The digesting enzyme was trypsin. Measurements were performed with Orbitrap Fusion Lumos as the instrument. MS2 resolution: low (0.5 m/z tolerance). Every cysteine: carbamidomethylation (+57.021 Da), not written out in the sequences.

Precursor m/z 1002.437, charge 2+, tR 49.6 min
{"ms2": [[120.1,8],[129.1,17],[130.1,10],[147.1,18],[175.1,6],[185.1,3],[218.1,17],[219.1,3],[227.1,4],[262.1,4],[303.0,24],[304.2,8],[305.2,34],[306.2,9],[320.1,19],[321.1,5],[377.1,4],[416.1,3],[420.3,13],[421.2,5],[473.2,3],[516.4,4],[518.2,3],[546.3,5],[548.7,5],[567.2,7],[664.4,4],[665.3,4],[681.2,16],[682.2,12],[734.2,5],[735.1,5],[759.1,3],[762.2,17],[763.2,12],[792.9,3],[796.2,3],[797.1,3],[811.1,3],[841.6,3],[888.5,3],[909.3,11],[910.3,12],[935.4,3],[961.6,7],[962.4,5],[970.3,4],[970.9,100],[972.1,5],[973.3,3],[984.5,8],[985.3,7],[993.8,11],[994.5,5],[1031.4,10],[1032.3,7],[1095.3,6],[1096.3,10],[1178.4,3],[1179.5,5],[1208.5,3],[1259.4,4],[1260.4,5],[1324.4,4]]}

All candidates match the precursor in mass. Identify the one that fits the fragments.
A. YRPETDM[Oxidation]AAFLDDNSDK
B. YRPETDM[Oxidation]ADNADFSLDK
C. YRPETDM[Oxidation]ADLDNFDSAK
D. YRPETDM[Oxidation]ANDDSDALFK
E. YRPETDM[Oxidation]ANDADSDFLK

YRPETDM[Oxidation]ADLDNFDSAK (C). Tally of matched b and y ions: 8 for A, 8 for B, 15 for C, 9 for D and 8 for E.

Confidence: 0.99
Interpreted peaks: [(120.1, "imm(F)"), (129.1, "y1-H2O"), (147.1, "y1"), (218.1, "y2"), (303.0, "b2-NH3"), (305.2, "y3"), (320.1, "b2"), (420.3, "y4"), (421.2, "y4 iso1"), (518.2, "a4"), (546.3, "b4"), (567.2, "y5"), (681.2, "y6"), (734.2, "a6"), (762.2, "b6"), (796.2, "y7"), (909.3, "b7 or y8"), (962.4, "b8-H2O"), (1208.5, "b10")]